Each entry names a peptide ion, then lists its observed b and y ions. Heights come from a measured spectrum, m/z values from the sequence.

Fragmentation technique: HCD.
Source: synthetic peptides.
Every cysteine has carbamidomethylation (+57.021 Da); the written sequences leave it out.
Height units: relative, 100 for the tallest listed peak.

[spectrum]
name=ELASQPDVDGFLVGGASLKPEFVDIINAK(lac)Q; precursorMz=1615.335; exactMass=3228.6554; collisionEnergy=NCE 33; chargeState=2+
        MZ     I(rel) annotation
   147.076          7         y1
   243.134         36         b2
   314.171         23         b3
   347.193        100         y2
   401.203          7         b4
   418.230         16         y3
   529.262         20         b5
   532.273         25         y4
   645.357         11         y5
   840.410          9         b8
  1159.527          8        b11
  1345.700         10        y11
  1473.795          8        y12
  1858.991         18        y17

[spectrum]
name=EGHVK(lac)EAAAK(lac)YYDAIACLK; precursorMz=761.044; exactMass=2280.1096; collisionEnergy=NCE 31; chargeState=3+
        MZ     I(rel) annotation
   147.113         87         y1
   187.071         11         b2
   212.103          3       b4++
   260.197         37         y2
   302.678         10       y5++
   312.161         62       b5++
   324.130         28         b3
   412.201         19       b7++
   423.199         35         b4
   558.773          7       y9++
   583.296         21      b10++
   623.315         50         b5
   675.386          4         y6
   729.869          3      y12++
   752.357         50         b6
   803.873          7      b13++
   823.394         82         b7
   829.908          6      y14++
   894.432         99         b8
   965.469        100         b9
  1048.030          4      y17++
  1116.539         13         y9
  1165.585         38        b10
  1328.648         22        b11
  1387.693         45        y11

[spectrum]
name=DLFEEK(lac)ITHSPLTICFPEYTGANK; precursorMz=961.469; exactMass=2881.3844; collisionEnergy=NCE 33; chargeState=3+
        MZ     I(rel) annotation
   147.113          8         y1
   229.118         25         b2
   261.156          9         y2
   332.193          5         y3
   376.187          9         b3
   389.214         19         y4
   440.214         14       y8++
   490.262         21         y5
   505.229          7         b4
   513.748          3       y9++
   634.272          5         b5
   636.809          5      b10++
   653.325         27         y6
   685.335          3      b11++
   741.877          3      b12++
   782.368          9         y7
   792.401          7      b13++
   834.388         15         b6
   879.421        100         y8
   947.472          6         b7
  1026.489         35         y9
  1048.520          2         b8
  1185.579          8         b9
  1197.072          3      b19++
  1272.611         32        b10
  1482.747          9        b12
  1583.795          5        b13
  1696.879          3        b14

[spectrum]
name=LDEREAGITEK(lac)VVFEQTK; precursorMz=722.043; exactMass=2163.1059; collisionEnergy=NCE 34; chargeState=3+
        MZ     I(rel) annotation
   147.113         16         y1
   229.118          7         b2
   248.160         17         y2
   376.219         17         y3
   493.251          2       b9++
   505.262         26         y4
   514.262          3         b4
   525.795          1       y8++
   643.305          4         b5
   652.330         77         y5
   657.830          6      b11++
   707.365          2      b12++
   714.342          7         b6
   751.398        100         y6
   771.363         41         b7
   850.467         62         y7
   884.447         47         b8
   985.495         18         b9
  1050.583         27         y8
  1114.537         54        b10
  1179.626         10         y9
  1280.673          6        y10
  1314.654         23        b11
  1413.722          6        b12

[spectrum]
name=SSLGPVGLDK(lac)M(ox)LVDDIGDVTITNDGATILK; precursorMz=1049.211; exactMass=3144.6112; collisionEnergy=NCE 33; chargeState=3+
        MZ     I(rel) annotation
   147.113         21         y1
   175.071          3         b2
   187.144         16       y3++
   260.197         21         y2
   288.155          3         b3
   345.177         11         b4
   373.281         11         y3
   442.230          3         b5
   474.329         20         y4
   513.777          6      b10++
   523.298          9      y10++
   541.298         23         b6
   545.366          6         y5
   587.295         20      b11++
   598.320          8         b7
   602.387         42         y6
   693.371         11      b13++
   711.404         16         b8
   717.414         12         y7
   826.430          9         b9
   831.457         37         y8
   932.505        100         y9
  1026.547         12        b10
  1045.589         45        y10
  1146.636         99        y11
  1173.582         19        b11
  1245.705         13        y12
  1272.623          6      b24++
  1286.666         20        b12
  1360.732         10        y13
  1385.734         12        b13
  1417.753         40        y14
  1500.761          4        b14
  1530.837          5        y15
  1615.788         15        b15
  1645.864          4        y16
  1760.891          5        y17

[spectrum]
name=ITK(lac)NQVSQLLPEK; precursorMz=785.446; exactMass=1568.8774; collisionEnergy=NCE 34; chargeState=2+
        MZ     I(rel) annotation
   147.113         19         y1
   215.139         13         b2
   276.155          8         y2
   373.208        100         y3
   415.255          3         b3
   486.261          8       b8++
   486.292         18         y4
   599.376          7         y5
   657.357         14         b5
   678.380          2      y11++
   727.435          3         y6
   814.467         21         y7
   913.535         14         y8
   971.516          6         b8
  1041.594          7         y9
  1155.637         23        y10
  1355.753          5        y11

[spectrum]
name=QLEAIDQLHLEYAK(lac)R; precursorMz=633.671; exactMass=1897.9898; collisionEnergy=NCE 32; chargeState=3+
        MZ     I(rel) annotation
   175.119         56         y1
   242.150         55         b2
   371.193         15         b3
   375.235         18         y2
   446.272         42         y3
   494.764         48       y7++
   551.306         27       y8++
   609.336         60         y4
   615.336         35       y9++
   670.341          5         b6
   672.849         91      y10++
   727.370          3      b12++
   729.391         40      y11++
   738.378         89         y5
   764.910         58      y12++
   829.431         37      y13++
   851.462        100         y6
   885.973         23      y14++
   988.521         76         y7
  1101.605         30         y8
  1229.664          6         y9
  1344.691          9        y10

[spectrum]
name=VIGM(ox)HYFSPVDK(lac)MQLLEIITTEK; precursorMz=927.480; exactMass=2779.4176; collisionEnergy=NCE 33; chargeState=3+
        MZ     I(rel) annotation
   147.113         25         y1
   213.160         27         b2
   270.181          4         b3
   276.155         14         y2
   377.203         33         y3
   417.217          4         b4
   478.251         71         y4
   554.276          6         b5
   574.284          4      b10++
   591.335         38         y5
   631.797          6      b11++
   704.419         36         y6
   717.339         19         b6
   731.855         35      b12++
   797.376          6      b13++
   833.461         55         y7
   861.405         15      b14++
   864.407         30         b7
   917.947         11      b15++
   946.546        100         y8
   951.439         46         b8
  1048.492          6         b9
  1059.630         57         y9
  1147.560         25        b10
  1187.688         45        y10
  1262.587         47        b11
  1318.729         48        y11
  1462.703         19        b12
  1593.744         12        b13
  1633.872          7        y13